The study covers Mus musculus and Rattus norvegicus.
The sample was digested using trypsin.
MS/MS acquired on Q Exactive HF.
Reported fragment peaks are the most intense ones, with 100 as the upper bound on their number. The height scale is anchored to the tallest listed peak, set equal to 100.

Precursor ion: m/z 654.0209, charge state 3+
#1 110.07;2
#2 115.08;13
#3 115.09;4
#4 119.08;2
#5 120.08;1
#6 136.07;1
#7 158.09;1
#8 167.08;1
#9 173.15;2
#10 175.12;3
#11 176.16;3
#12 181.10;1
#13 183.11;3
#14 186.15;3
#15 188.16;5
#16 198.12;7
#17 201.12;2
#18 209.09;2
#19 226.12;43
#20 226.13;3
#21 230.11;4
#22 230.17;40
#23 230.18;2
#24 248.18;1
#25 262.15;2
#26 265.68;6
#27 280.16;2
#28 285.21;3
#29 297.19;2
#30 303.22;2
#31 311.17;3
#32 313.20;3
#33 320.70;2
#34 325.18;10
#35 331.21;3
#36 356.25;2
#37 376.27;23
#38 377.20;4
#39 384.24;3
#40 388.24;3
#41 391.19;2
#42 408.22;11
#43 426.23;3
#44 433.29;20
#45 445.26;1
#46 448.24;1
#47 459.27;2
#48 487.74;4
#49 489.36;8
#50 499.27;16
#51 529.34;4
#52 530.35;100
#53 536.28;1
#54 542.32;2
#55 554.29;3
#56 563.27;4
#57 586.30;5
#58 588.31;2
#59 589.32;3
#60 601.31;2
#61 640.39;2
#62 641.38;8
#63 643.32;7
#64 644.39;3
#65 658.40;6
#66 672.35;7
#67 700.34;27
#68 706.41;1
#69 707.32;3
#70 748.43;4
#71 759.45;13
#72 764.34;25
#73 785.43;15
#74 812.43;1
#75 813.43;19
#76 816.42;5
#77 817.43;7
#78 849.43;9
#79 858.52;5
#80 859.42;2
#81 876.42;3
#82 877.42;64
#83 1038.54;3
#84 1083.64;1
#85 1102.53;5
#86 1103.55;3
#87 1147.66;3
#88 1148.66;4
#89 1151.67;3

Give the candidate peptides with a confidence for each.
[+229.1629]-M[+15.9949]ADSGGLPQVTQPGK[+229.1629] (prob. 99%)

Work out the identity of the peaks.
183.11: int(VT-H2O), 198.12: int(PQ-CO), 201.12: int(VT), 226.12: int(PQ), 230.11: int(TQ), 230.17: tag ion, 265.68: y3 2+, 325.18: int(PQV), 376.27: y1, 377.20: b1, 384.24: b2-CH4SO, 426.23: int(PQVT), 433.29: y2, 448.24: b2, 499.27: b3-CH4SO, 530.35: y3, 542.32: y8 2+, 554.29: int(PQVTQ), 563.27: b3, 586.30: b4-CH4SO, 640.39: y4-H2O, 641.38: y4-NH3, 643.32: b5-CH4SO, 658.40: y4, 700.34: b6-CH4SO, 707.32: b5, 759.45: y5, 764.34: b6, 813.43: b7-CH4SO, 849.43: a7, 858.52: y6, 859.42: b7-H2O, 877.42: b7, 1102.53: b9